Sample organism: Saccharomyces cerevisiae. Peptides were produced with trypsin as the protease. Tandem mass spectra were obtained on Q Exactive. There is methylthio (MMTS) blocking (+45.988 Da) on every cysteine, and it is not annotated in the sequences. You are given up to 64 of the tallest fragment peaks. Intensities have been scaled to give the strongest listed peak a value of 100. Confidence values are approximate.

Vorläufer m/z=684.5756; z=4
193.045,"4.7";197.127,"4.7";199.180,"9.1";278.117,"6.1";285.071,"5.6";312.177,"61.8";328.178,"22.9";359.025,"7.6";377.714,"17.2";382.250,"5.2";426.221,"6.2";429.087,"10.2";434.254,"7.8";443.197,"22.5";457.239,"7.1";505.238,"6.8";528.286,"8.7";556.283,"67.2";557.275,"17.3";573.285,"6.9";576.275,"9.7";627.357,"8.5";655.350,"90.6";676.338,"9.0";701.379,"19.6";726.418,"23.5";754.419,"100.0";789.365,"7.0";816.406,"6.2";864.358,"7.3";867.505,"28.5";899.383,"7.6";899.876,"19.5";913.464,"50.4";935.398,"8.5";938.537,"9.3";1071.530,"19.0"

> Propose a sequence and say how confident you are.
RGDNIVVLAACYNNDGTPN(+0.98)KFNHR
Est. probability: 95%

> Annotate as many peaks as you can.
{"312.177": "y2", "328.178": "b6++", "377.714": "b7++", "426.221": "y3", "434.254": "b8++", "443.197": "b4", "457.239": "y7++", "505.238": "N(+0.98)KFN internal", "528.286": "a5", "556.283": "b5", "573.285": "y4", "627.357": "a6", "655.350": "b6", "701.379": "y5", "754.419": "b7", "789.365": "y13++", "816.406": "y6", "867.505": "b8", "899.383": "y15++", "913.464": "y7", "938.537": "b9", "1071.530": "y9"}

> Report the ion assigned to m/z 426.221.
For m/z 426.221, the assignment is y3: the last 3 residues (NHR), charge 1+.

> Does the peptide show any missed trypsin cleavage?
2 skipped, after R1 and K20.

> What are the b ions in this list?
b4, b5, b6, b7, b8 and b9.